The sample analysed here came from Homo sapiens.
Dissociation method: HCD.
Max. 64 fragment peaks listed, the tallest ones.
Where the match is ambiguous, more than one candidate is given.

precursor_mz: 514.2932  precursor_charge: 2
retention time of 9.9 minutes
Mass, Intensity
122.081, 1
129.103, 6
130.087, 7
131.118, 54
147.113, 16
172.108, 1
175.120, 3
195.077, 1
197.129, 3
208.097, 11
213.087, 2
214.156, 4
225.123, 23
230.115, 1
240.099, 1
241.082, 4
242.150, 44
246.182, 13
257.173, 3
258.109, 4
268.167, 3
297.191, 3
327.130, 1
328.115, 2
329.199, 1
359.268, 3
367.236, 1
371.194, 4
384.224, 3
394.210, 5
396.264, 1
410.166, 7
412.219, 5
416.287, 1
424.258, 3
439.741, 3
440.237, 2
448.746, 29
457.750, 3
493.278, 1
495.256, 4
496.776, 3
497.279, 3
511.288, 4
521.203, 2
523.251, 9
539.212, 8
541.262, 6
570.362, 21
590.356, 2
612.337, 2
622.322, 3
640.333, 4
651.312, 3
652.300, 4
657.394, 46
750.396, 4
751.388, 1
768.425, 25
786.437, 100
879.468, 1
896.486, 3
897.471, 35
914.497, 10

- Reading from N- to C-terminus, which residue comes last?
  Lysine (K).

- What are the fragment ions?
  {"y1": 147.113, "y2": 246.182, "y3": 359.268, "y4": 416.287, "y5(2+)": 257.173, "y6": 570.362, "y7": 657.394, "y7(2+)": 329.199, "y8": 786.437, "y9": 914.497, "y9(2+)": 457.750, "b2": 242.150, "b3": 371.194, "y1-H2O": 129.103, "y1-NH3": 130.087, "y8-H2O": 768.425, "y9-H2O": 896.486, "y9-NH3": 897.471, "y9-H2O(2+)": 448.746, "b2-NH3": 225.123, "b7-H2O": 651.312, "b7-NH3": 652.300, "a2": 214.156, "internal QE-CO": 230.115, "internal QE-H2O": 240.099, "internal QE": 258.109, "internal PGL": 268.167, "internal PGLV": 367.236}

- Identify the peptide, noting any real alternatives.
  LQESGPGLVK
Confidence: 99%

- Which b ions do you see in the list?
  b2 and b3.

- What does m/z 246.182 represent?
  The peak at m/z 246.182 is y2: the last 2 residues (VK), charge 1+.

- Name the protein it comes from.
  Immunoglobulin heavy variable 4-4 (IGHV4-4, A0A075B6R2), residues 23 to 32 (not unique: other genes encoding it, 8).

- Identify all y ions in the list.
  y1, y2, y3, y4, y5, y6, y7, y8 and y9.